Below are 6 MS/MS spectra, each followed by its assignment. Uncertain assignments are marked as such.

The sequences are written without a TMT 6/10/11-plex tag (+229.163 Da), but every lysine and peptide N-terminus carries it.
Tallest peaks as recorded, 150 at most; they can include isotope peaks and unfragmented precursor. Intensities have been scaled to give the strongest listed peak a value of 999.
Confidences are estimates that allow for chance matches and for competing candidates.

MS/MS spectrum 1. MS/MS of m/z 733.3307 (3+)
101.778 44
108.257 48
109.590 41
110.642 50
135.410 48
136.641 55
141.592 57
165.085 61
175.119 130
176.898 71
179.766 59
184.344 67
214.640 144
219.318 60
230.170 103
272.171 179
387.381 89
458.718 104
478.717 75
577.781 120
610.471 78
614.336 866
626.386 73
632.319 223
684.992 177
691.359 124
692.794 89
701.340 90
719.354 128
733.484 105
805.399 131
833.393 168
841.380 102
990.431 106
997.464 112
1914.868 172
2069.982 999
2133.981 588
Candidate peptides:
1) GGSSGGSNM(ox)GM(ox)GVEDGERPR [fairly high]
Chemical formula: C81[13C]4H141N28[15N]O35S2 | Calculated mass: 2196.9691 Da | Mass error: +0.5 ppm | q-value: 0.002 | From protein: Proline rich coiled-coil 2A (PRRC2A, A0A8C0MFG3) | Organism: Canis lupus
Explained peaks:
614.336,y5
632.319,b6
272.171,y2
833.393,b8
214.640,y3++
805.399,a8
175.119,y1
719.354,b7
691.359,a7
997.464,y9-NH3
230.170,whole tag
841.380,y7-NH3
701.340,b7-H2O

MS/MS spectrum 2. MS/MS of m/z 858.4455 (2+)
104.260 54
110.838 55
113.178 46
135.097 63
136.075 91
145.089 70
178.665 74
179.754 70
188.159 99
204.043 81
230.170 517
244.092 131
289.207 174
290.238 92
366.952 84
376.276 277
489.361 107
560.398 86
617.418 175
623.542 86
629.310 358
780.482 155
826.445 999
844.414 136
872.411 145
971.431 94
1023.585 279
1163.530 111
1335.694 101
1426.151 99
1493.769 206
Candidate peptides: unidentified

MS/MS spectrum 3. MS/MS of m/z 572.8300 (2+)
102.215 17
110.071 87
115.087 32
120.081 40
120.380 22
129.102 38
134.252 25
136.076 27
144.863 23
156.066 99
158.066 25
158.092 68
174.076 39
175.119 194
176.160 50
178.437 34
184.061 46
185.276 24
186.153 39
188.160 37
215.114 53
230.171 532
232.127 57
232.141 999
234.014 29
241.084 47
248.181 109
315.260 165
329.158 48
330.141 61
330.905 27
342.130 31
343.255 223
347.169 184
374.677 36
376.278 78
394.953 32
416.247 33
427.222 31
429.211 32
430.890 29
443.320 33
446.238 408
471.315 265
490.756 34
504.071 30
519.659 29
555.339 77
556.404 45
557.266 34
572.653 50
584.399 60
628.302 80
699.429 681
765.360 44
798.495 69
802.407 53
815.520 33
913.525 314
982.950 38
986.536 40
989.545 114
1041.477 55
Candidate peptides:
1) LLVNEDGR [very low]
Explained peaks:
232.141,y2
230.171,whole tag
913.525,b6
343.255,b1
175.119,y1
347.169,y3
315.260,a1
798.495,b5
158.092,y1-NH3
330.141,y3-NH3
215.114,y2-NH3
802.407,y7
329.158,y3-H2O

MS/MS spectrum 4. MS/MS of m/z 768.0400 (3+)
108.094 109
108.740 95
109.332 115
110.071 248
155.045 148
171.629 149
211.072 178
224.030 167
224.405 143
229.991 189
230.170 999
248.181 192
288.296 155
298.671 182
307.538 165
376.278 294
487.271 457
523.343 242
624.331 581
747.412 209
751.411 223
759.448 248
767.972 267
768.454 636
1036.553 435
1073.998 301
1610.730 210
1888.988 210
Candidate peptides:
1) QEHPEWDDERLFQTSR [fairly high]
Chemical formula: C97[13C]4H149N28[15N]O33 | Calculated mass: 2301.0977 Da | Mass error: +0.2 ppm | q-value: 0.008 | From protein: Prostaglandin G/H synthase 2 (PTGS2, A0A8C0LV05) | Organism: Canis lupus
Explained peaks:
230.170,whole tag
624.331,b3
487.271,b2
1036.553,y8
110.071,imm(H)
751.411,y6

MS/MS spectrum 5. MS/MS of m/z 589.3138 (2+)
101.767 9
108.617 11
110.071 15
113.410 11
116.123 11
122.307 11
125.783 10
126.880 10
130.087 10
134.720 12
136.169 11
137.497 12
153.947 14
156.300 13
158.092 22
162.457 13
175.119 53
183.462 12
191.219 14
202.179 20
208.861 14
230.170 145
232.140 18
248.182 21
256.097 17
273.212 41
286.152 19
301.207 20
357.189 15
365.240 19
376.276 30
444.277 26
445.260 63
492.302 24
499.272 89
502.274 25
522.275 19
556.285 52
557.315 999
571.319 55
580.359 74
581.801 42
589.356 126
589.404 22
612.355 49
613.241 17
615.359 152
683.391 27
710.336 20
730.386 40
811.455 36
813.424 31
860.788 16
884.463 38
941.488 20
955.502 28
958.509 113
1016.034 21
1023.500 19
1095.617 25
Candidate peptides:
1) AM(ox)DLAQAGR [fairly high]
Chemical formula: C45[13C]4H85N14[15N]O16S | Calculated mass: 1176.6124 Da | Mass error: +0.6 ppm | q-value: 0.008 | From protein: Ribosomal RNA processing 12 homolog (RRP12, A0A8C0RRM1) | Organism: Canis lupus
Explained peaks:
557.315,parent-CH4SO++
615.359,y6
230.170,whole tag
499.272,b3-CH4SO
175.119,y1
612.355,b4-CH4SO
273.212,a1
730.386,y7
811.455,b6-CH4SO
813.424,y8-CH4SO
683.391,b5-CH4SO
502.274,y5
158.092,y1-NH3
301.207,b1
286.152,y3-NH3
232.140,y2

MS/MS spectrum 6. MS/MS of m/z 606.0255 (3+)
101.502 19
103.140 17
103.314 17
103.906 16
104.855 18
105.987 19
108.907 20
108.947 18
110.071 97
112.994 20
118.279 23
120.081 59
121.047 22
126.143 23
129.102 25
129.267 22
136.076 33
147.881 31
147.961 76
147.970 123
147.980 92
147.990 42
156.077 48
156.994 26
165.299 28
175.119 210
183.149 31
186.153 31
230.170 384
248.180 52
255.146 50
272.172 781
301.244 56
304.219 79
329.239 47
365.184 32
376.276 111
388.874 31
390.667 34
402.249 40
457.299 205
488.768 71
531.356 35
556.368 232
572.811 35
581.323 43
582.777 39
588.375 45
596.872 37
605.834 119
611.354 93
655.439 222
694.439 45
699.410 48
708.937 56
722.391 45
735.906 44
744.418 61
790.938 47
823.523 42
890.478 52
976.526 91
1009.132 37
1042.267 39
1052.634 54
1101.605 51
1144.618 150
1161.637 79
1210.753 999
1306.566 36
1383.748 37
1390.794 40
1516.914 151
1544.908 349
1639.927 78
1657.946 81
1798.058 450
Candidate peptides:
1) VQVVPAPERPLEPR [fairly high]
Chemical formula: C79[13C]4H139N22[15N]O22 | Calculated mass: 1815.0570 Da | Mass error: -1.3 ppm | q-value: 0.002 | From protein: Rho GTPase-activating protein 32 (ARHGAP32, A0A8C0SIK4) | Organism: Canis lupus
Explained peaks:
272.172,y2
230.170,whole tag
1544.908,b12
556.368,b3
655.439,b4
175.119,y1
457.299,b2
1516.914,a12
1144.618,y10-NH3
611.354,y5
976.526,y8-NH3
1161.637,y10
488.768,y8-NH3++
744.418,y13++
301.244,a1
255.146,y2-NH3
329.239,b1
735.906,y13-NH3++
581.323,y10++
823.523,b6
572.811,y10-NH3++

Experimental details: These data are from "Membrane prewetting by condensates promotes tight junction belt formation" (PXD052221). organism=Canis lupus familiaris. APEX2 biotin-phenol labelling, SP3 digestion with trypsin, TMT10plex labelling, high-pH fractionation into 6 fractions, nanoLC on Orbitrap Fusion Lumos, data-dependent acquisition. The protease used was trypsin. Instrument of acquisition: Orbitrap Fusion Lumos.